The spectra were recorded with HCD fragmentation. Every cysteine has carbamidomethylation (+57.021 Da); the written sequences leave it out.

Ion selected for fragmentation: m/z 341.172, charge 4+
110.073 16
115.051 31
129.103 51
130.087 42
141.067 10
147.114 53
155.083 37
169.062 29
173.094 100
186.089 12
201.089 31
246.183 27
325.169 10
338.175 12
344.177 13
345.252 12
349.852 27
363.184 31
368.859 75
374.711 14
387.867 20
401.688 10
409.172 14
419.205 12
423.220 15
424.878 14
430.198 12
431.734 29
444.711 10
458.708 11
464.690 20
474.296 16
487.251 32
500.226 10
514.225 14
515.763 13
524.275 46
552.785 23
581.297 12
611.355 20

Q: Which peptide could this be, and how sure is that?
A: AEGGGQNHHEVVK
Chance of being right: 0.99

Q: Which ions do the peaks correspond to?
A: 110.073 is immonium H, 115.051 is internal GG, 129.103 is y1-H2O, 130.087 is y1-NH3, 147.114 is y1, 173.094 is a2, 186.089 is internal GQ, 201.089 is b2, 246.183 is y2, 345.252 is y3, 349.852 is y9+++, 368.859 is y10+++, 374.711 is y6++, 387.867 is y11+++, 423.220 is y7-NH3++, 431.734 is y7++, 474.296 is y4, 487.251 is y8-NH3++, 515.763 is y9-NH3++, 524.275 is y9++, 552.785 is y10++, 581.297 is y11++, 611.355 is y5

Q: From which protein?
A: Vascular endothelial growth factor A, long form (VEGFA, P15692), residues 210 to 222.

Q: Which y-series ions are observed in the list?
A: y1, y2, y3, y4, y5, y6, y7, y9, y10 and y11.

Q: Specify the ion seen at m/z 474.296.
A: m/z 474.296 is due to y4, that is, the last 4 residues (EVVK), charge 1+.